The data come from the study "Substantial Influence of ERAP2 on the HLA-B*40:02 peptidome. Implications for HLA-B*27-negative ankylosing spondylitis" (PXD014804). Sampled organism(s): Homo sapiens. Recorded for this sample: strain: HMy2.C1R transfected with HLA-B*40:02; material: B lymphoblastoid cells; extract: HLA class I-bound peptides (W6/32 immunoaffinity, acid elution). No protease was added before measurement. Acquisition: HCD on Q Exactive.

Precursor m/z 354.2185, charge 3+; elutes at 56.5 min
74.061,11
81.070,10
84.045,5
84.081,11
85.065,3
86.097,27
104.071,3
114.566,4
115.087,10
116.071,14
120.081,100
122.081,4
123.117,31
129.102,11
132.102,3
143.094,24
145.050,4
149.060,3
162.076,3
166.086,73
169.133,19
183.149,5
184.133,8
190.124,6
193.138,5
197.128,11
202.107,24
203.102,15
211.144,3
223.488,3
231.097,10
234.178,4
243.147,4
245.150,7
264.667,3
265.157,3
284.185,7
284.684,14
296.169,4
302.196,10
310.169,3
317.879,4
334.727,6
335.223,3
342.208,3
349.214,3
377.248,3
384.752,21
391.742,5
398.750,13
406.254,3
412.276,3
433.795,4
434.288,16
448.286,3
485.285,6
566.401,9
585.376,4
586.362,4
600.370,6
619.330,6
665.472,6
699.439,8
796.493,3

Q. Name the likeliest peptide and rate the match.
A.
- TEKKIPVVF: 99%

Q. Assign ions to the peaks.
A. 74.061: a1; 84.045: imm. E-18; 84.081: imm. K-17; 86.097: imm. L/I; 120.081: imm. F; 166.086: y1; 169.133: int. PV-28; 183.149: int. IP-28; 197.128: int. PV; 203.102: a2; 211.144: int. IP; 231.097: b2; 265.157: y2; 349.214: b6^2+; 398.750: b7^2+; 448.286: b8^2+; 600.370: b5; 796.493: b7

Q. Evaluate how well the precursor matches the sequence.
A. Error in ppm: +0.8 (calculated m/z 354.2182).